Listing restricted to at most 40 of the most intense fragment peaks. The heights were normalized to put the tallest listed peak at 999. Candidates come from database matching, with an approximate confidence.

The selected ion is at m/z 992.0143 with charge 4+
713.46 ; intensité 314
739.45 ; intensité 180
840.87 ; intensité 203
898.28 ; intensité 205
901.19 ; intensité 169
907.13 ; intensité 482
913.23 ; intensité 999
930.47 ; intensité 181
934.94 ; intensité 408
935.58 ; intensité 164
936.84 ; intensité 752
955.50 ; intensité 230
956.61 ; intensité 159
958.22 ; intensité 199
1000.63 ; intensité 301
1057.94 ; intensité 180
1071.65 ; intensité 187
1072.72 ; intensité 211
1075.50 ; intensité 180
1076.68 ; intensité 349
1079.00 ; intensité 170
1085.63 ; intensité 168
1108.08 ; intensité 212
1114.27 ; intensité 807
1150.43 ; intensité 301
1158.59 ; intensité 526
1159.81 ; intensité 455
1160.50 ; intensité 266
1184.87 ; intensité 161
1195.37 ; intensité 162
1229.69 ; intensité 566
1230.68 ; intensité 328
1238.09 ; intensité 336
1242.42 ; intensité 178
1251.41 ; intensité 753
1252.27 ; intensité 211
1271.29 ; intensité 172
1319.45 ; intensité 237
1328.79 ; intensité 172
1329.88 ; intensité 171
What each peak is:
| m/z | ion |
|---|---|
| 713.46 | y6 |
| 739.45 | b6 |
| 913.23 | b24+++ or y8 |
| 936.84 | b25+++ |
| 955.50 | b8 |
| 956.61 | b8 iso1 |
| 1000.63 | y9 |
| 1057.94 | b18++ |
| 1071.65 | y10 |
| 1076.68 | y30+++ |
| 1114.27 | y31+++ or b31+++ |
| 1150.43 | b20++ |
| 1158.59 | y11 |
| 1184.87 | b21-H2O++ |
| 1195.37 | b33+++ |
| 1229.69 | y12 |
| 1230.68 | y12 iso1 |
| 1238.09 | b34+++ |
| 1242.42 | b22-H2O++ |
| 1251.41 | b22++ |
| 1319.45 | b23++ |
| 1328.79 | y13 |
Putative peptide: EVFIHLTDK[Label:13C(6)15N(2)]SETIR[Label:13C(6)15N(4)]PELSNASDK[Label:13C(6)15N(2)]VASASSLSQDEVK[Label:13C(6)15N(2)]
Conf.: 0.99
Mods: a heavy SILAC label on K9, a heavy SILAC label on R14, a heavy SILAC label on K23 and a heavy SILAC label on K36
Calculated monoisotopic mass: 3964.0367 Da
Precursor error: -2.2 ppm
Share of listed intensity explained: 66%
Backbone bonds with an ion: 13 of 35
Taxon: Staphylococcus aureus

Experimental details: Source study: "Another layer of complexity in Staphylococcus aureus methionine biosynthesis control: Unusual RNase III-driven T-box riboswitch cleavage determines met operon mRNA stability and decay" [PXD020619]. Sample: Staphylococcus aureus subsp. aureus str. Newman. enzyme=trypsin. Fragmentation technique: CID. MS2 resolution: low (0.5 m/z tolerance).